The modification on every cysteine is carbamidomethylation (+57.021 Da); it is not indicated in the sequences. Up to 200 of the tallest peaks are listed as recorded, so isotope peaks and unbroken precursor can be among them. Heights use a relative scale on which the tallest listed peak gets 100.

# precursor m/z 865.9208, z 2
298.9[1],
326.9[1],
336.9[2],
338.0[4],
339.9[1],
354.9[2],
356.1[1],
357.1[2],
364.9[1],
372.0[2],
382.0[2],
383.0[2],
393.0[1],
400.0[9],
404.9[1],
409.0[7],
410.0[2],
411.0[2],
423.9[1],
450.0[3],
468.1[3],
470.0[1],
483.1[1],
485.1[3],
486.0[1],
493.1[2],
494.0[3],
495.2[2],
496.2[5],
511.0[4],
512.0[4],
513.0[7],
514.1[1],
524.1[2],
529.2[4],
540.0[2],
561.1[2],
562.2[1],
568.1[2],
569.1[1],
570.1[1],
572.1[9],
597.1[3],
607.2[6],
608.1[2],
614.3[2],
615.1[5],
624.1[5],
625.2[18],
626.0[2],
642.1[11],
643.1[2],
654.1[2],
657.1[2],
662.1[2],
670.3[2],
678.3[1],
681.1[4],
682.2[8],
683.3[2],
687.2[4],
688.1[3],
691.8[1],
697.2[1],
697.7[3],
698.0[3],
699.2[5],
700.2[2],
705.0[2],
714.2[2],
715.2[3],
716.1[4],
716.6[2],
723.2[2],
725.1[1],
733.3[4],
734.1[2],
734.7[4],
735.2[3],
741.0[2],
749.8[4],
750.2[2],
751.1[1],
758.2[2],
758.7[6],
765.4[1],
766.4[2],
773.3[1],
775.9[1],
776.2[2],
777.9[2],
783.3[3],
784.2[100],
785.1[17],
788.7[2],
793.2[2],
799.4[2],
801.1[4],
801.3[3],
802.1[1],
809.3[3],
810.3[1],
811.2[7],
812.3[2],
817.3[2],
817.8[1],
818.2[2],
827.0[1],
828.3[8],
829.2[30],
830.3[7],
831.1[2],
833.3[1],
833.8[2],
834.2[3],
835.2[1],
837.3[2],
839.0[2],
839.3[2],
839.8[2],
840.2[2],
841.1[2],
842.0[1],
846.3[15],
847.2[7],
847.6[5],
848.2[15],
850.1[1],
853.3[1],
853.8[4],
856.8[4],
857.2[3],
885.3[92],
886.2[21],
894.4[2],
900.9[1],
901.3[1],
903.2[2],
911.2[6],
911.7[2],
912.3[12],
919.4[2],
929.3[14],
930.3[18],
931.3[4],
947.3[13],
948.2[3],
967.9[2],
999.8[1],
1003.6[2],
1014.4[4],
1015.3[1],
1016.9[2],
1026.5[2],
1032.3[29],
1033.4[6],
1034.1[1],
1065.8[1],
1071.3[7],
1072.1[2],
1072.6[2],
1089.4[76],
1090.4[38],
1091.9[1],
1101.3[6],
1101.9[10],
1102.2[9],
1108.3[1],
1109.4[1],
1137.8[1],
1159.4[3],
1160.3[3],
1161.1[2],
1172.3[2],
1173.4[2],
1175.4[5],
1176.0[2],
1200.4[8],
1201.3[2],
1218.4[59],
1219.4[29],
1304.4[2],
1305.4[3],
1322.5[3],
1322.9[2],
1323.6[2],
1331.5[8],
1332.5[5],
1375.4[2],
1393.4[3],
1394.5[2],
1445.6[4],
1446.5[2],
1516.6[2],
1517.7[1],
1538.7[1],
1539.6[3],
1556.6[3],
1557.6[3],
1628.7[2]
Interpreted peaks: 338.0 (y2); 382.0 (b4-H2O); 383.0 (b4-NH3); 400.0 (b4); 409.0 (y3); 410.0 (y3 isotope); 485.1 (a5); 496.2 (b5-NH3); 572.1 (y4); 614.3 (a6); 625.2 (b6-NH3); 626.0 (b6-NH3 isotope); 642.1 (b6); 643.1 (b6 isotope); 682.2 (b7-NH3); 683.3 (b7-NH3 isotope); 687.2 (y5); 699.2 (b7); 700.2 (b7 isotope); 784.2 (y6); 785.1 (y6 isotope); 828.3 (b8-H2O); 829.2 (b8-NH3); 830.3 (b8-NH3 isotope); 846.3 (b8); 847.2 (b8 isotope); 885.3 (y7); 886.2 (y7 isotope); 929.3 (b9-H2O); 930.3 (b9-NH3); 931.3 (b9-NH3 isotope); 947.3 (b9); 948.2 (b9 isotope); 1032.3 (y8); 1033.4 (y8 isotope); 1071.3 (y9-H2O); 1072.1 (y9-H2O isotope); 1089.4 (y9); 1090.4 (y9 isotope); 1159.4 (b11); 1200.4 (y10-H2O); 1218.4 (y10); 1219.4 (y10 isotope); 1304.4 (b12-H2O); 1305.4 (b12-NH3); 1322.5 (b12); 1331.5 (y11); 1332.5 (y11 isotope); 1445.6 (y12); 1446.5 (y12 isotope); 1539.6 (b14-NH3); 1556.6 (b14); 1557.6 (b14 isotope)
Peptide call: ITANLEGFTPDYAYR
Confidence in the match: 98%
Lower-ranked matches: none
Intensity explained: 66%; Bond coverage: 12 of 14; Observed mass: 1729.827 Da; Order not shown by the fragments: I1-A3

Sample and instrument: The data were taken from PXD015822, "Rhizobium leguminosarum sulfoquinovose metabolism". The sample comes from Rhizobium cf. leguminosarum. Sample details: material: whole cell lysate; treatment: sulfoquinovose. enzyme=trypsin. Instrument: LTQ Orbitrap Elite, CID. Fragment m/z values are accurate only to about 0.5.